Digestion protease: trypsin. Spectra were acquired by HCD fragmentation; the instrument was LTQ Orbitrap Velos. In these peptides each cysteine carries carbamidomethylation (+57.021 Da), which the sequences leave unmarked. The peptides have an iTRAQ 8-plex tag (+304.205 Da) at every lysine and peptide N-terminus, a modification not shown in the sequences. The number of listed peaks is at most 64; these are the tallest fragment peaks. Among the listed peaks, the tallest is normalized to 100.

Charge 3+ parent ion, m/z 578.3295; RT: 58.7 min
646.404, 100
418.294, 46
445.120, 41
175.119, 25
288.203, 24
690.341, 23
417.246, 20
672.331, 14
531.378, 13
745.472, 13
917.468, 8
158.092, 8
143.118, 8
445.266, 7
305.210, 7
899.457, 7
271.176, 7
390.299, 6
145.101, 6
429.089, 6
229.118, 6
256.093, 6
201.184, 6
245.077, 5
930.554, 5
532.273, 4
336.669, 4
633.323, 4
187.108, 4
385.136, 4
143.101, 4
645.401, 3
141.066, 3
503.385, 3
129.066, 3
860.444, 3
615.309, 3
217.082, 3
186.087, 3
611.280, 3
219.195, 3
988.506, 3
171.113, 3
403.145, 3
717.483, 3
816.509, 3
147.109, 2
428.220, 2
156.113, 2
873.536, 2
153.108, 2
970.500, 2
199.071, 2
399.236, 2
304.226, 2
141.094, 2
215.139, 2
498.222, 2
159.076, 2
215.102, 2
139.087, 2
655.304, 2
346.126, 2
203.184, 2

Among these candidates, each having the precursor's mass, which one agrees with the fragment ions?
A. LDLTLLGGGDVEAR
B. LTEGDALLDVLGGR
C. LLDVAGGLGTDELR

C fits best. Tally of matched b and y ions: 3 for A, 2 for B and 16 for C.

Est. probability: 99%
Fragment matches:
y1 +R 175.119
y2 +L 288.203
y3 +E 417.246
y4 +D 532.273
y5 +T 633.323
y6 +G 690.341
y8 +GL 860.444
y9 +G 917.468
y10 +A 988.506
b1 +L 418.294
b2 +L 531.378
b3 +D 646.404
b4 +V 745.472
b5 +A 816.509
b6 +G 873.536
b7 +G 930.554
y1-NH3 158.092
y2-NH3 271.176
y3-H2O 399.236
y5-H2O 615.309
y6-H2O 672.331
y6-H2O^2+ 336.669
y9-H2O 899.457
y10-H2O 970.500
a1 390.299
a2 503.385
a4 717.483
AG internal 129.066
GT-H2O internal 141.066
VA-CO internal 143.118
GT internal 159.076
VA internal 171.113
AGG internal 186.087
DV-CO internal 187.108
TD-H2O internal 199.071
DV internal 215.102
TD internal 217.082
LD internal 229.118
DE internal 245.077
TDE internal 346.126
GTDE internal 403.145
intact tag 305.210